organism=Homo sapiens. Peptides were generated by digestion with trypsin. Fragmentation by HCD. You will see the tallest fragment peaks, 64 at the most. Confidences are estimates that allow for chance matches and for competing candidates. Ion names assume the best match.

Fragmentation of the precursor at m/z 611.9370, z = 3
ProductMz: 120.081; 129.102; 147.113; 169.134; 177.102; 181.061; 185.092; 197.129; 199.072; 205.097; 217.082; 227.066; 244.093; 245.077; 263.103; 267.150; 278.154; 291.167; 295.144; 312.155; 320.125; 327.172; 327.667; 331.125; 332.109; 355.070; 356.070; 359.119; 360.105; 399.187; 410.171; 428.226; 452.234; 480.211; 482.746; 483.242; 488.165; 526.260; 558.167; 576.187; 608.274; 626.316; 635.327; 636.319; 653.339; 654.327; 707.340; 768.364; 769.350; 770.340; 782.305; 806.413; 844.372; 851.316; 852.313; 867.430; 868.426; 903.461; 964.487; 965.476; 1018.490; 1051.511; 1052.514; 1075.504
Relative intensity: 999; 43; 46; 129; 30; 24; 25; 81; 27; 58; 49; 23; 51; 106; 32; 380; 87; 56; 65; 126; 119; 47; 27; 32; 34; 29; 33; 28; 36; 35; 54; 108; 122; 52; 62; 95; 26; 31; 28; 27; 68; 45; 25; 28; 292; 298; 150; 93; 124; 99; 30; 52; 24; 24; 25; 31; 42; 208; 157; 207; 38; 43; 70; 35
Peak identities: {"imm F": 120.08, "y(1)-18": 129.10, "y(1)": 147.11, "int(PV-28)": 169.13, "int(SP)": 185.09, "int(PV)": 197.13, "int(ES-18)": 199.07, "int(ES)": 217.08, "int(DE-18)": 227.07, "int(EN)": 244.09, "int(DE)": 245.08, "int(FD)": 263.10, "a(2)": 267.15, "y(3)": 291.17, "b(2)": 295.14, "int(PVD)": 312.16, "y(6)(2+)": 327.67, "int(NES)": 331.13, "int(DEN)": 359.12, "b(3)": 410.17, "y(4)": 428.23, "y(9)(2+)": 483.24, "int(DENE)": 488.17, "y(6)-18": 636.32, "y(6)": 654.33, "y(7)": 769.35, "y(14)(2+)": 770.34, "b(6)": 782.31, "b(7)-18": 851.32, "b(7)-17": 852.31, "y(8)": 868.43, "y(9)": 965.48, "y(10)": 1052.51}
Proposed peptide: FFDENESPVDPQ(deam)HGSK
Posterior probability: 90%
Other possibilities: FFDEN(deam)ESPVDPQHGSK (prob. 5%)
Positional isomers that this scan does not fully resolve.
Chemical formula: C80H112N20O30 | Monoisotopic mass: 1832.7853 Da | Mass error: +2.1 ppm | Cleavages seen: 10 of 15 | Taxon: Homo sapiens